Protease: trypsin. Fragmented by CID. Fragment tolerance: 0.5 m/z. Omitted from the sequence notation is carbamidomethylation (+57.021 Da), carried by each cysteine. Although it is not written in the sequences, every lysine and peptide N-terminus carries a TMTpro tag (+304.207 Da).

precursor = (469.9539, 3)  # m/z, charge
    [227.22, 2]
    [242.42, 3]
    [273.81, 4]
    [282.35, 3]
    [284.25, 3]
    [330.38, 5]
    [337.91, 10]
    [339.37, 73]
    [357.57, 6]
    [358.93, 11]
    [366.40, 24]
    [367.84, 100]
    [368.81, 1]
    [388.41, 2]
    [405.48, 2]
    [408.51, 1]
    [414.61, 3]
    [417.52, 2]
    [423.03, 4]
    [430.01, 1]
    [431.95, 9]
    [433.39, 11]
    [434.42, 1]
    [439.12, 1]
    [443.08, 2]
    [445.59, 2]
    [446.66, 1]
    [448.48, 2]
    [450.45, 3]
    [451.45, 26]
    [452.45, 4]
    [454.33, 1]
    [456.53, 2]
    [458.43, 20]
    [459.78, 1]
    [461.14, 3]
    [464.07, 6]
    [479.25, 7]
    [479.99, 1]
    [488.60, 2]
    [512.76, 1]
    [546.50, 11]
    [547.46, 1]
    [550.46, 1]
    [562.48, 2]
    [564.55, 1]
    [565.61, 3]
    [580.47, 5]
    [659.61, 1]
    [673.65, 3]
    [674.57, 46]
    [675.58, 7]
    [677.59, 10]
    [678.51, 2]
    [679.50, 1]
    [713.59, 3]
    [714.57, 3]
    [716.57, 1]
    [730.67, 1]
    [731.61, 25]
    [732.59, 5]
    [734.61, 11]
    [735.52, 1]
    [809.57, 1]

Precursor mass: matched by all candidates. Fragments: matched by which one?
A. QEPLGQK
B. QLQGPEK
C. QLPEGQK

B: QLQGPEK.

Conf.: 0.99
Annotated peaks:
* 337.91 = b_3(2+)
* 339.37 = y_3(2+)
* 358.93 = y_4-H2O(2+)
* 366.40 = b_4(2+)
* 367.84 = y_4(2+)
* 405.48 = a_1
* 431.95 = y_5(2+)
* 433.39 = b_1
* 434.42 = b_1 M+1
* 451.45 = y_1
* 452.45 = y_1 M+1
* 488.60 = y_6(2+)
* 546.50 = b_2
* 547.46 = b_2 M+1
* 580.47 = y_2
* 674.57 = b_3
* 675.58 = b_3 M+1
* 677.59 = y_3
* 678.51 = y_3 M+1
* 713.59 = b_4-H2O
* 731.61 = b_4
* 732.59 = b_4 M+1
* 734.61 = y_4
* 735.52 = y_4 M+1